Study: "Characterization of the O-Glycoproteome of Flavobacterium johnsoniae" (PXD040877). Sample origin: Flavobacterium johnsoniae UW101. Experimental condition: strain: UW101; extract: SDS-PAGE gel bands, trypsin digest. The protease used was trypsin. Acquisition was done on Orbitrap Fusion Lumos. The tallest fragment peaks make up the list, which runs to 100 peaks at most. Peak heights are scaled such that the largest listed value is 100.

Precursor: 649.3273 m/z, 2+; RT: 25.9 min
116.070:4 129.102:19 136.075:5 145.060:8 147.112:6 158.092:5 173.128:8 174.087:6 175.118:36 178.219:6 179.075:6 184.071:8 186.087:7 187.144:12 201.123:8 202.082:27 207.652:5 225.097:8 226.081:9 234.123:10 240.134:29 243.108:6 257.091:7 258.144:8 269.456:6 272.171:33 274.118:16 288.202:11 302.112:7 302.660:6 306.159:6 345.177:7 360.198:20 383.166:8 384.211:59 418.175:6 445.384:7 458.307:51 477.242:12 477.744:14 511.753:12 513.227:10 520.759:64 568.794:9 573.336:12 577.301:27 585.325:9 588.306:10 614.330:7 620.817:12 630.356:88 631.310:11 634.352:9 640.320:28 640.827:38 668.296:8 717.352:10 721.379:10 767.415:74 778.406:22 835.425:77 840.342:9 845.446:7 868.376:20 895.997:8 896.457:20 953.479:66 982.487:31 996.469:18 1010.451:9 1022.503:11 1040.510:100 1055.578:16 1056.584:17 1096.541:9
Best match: GSLSGEHGDGILR - 0.99
Modified residues: none; Calculated monoisotopic mass: 1296.6422 Da; Bonds covered: 11 of 12; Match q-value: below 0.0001; Protein match: D-lactate dehydrogenase (Cytochrome) (Fjoh_4811, A5FAF2); Position in protein: 479-491; Protein's organism: Flavobacterium johnsoniae; Precursor neutral mass: 1296.640 Da; Order not shown by the fragments: G10-I11
Peak annotations:
- y1, 175.118
- y2, 288.202
- y4, 458.307
- y5, 573.336
- y6, 630.356
- y7, 767.415
- y7^2+, 384.211
- y8, 896.457
- y9, 953.479
- y9^2+, 477.242
- y10, 1040.510
- y10^2+, 520.759
- y11^2+, 577.301
- y12^2+, 620.817
- b2, 145.060
- b3, 258.144
- b4, 345.177
- b7, 668.296
- b9, 840.342
- b11, 1010.451
- y1-17, 158.092
- y10-18, 1022.503
- y10-18^2+, 511.753
- b3-18, 240.134
- b6-18, 513.227
- precursor-18^2+, 640.320
- internal SL-28, 173.128
- internal SL, 201.123
- precursor-18^2+ M+1, 640.827
Likely also present: NSNFGGSTSAISR (2+), giving b2 202.082, y6 634.352, y7 721.379, y8 778.406, y9 835.425, y10 982.487, y11 1096.541